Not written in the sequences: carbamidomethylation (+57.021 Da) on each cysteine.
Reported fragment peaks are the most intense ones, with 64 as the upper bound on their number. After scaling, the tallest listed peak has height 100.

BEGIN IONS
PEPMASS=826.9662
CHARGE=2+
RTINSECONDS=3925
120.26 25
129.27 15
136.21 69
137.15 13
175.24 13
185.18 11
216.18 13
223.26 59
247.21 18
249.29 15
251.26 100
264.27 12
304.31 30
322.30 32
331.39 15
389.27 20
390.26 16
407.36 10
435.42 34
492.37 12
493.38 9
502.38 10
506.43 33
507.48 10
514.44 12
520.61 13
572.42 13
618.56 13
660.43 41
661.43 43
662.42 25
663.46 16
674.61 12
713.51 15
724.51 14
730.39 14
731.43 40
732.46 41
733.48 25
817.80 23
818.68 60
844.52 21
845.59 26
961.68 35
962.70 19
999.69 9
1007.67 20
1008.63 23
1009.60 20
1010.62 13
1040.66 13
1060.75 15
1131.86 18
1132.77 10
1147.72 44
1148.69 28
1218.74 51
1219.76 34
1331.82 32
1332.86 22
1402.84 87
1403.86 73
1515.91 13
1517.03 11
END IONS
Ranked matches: {"HLALASVQFNGLNLR": "secure, 99%"}
Modifications: none
Formula: C74H121N23O20
Monoisotopic mass: 1651.9158 Da
Explained intensity: 50%
Bonds covered: 9 of 14
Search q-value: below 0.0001
Precursor neutral mass: 1651.918 Da
Residues whose order the peaks leave open: Q8-N10, G11-L14
Fragment matches:
120.26 imm. F
175.24 y1
223.26 a2
251.26 b2
304.31 b3-H2O
322.30 b3
407.36 a4
435.42 b4
506.43 b5
507.48 b5 13C
572.42 y5
961.68 y8
962.70 y8 13C
1060.75 y9
1147.72 y10
1148.69 y10 13C
1218.74 y11
1219.76 y11 13C
1331.82 y12
1332.86 y12 13C
1402.84 y13
1403.86 y13 13C
1515.91 y14
1517.03 y14 13C

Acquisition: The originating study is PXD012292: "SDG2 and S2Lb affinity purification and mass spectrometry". Material from Arabidopsis thaliana was analysed. Sample details: material: seedlings; time: 10 days old. Digestion enzyme: trypsin. The data come from Orbitrap Fusion. Expect fragment mass errors of up to 0.5 m/z.